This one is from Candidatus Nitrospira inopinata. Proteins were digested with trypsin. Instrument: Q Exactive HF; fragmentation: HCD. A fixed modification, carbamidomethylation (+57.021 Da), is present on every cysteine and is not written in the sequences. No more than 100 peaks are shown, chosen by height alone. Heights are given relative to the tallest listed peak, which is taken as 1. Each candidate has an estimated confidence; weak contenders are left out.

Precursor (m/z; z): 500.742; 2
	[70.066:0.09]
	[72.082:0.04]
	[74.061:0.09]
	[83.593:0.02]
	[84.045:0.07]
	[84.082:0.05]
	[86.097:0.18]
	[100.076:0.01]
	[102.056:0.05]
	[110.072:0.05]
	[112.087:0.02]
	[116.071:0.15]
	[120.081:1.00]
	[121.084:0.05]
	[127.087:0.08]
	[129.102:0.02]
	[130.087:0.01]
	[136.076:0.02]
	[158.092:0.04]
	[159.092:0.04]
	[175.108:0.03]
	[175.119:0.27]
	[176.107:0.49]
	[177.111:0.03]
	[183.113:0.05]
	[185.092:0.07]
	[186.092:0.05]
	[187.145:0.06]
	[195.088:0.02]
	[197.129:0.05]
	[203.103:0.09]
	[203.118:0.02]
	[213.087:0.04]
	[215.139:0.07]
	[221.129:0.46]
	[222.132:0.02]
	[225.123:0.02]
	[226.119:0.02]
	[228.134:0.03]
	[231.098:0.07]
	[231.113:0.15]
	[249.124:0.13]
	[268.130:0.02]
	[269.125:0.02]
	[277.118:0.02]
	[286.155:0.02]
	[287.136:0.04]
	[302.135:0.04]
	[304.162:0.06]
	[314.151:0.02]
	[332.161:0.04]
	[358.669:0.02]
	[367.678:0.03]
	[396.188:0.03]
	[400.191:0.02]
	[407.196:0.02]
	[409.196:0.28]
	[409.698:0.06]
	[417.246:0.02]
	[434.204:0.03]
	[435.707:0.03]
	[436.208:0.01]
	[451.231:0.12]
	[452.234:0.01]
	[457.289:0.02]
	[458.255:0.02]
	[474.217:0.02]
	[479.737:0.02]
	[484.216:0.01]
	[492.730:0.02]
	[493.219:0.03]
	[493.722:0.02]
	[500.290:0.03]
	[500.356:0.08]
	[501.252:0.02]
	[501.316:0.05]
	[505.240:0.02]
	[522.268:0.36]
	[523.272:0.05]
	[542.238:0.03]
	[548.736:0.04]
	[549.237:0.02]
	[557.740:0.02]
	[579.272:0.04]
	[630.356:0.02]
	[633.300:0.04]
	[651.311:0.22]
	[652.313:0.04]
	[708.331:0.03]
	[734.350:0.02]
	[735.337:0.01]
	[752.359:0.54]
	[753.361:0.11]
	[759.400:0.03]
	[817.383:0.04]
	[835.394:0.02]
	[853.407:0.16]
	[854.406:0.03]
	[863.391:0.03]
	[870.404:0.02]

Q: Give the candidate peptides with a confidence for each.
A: FTTEAFER - almost certain

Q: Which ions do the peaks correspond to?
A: immonium F = 120.081, y6 = 752.359, a2 = 221.129, y4 = 522.268, y1 = 175.119, y5 = 651.311, y7 = 853.407, b2-H2O = 231.113, b2 = 249.124, y3 = 451.231, y6 13C = 753.361, int TT = 203.103, immonium T = 74.061, immonium E-H2O = 84.045, int TE = 231.098, int TT-H2O = 185.092, y2 = 304.162, immonium E = 102.056, y4 13C = 523.272, immonium F 13C = 121.084, y2-NH3 = 287.136, int TEA = 302.135, b3-H2O = 332.161, y5 13C = 652.313, int TE-H2O = 213.087, y1-NH3 = 158.092, y5-H2O = 633.300, y3-NH3 = 434.204, y7 13C = 854.406, y6-H2O 2+ = 367.678, int TT-CO = 175.108, a2 13C = 222.132, y7-H2O = 835.394, immonium R-NH3 = 112.087, y6-H2O = 734.350, int FE = 277.118, y2-H2O = 286.155, y4-NH3 = 505.240, y3 13C = 452.234, y6-NH3 = 735.337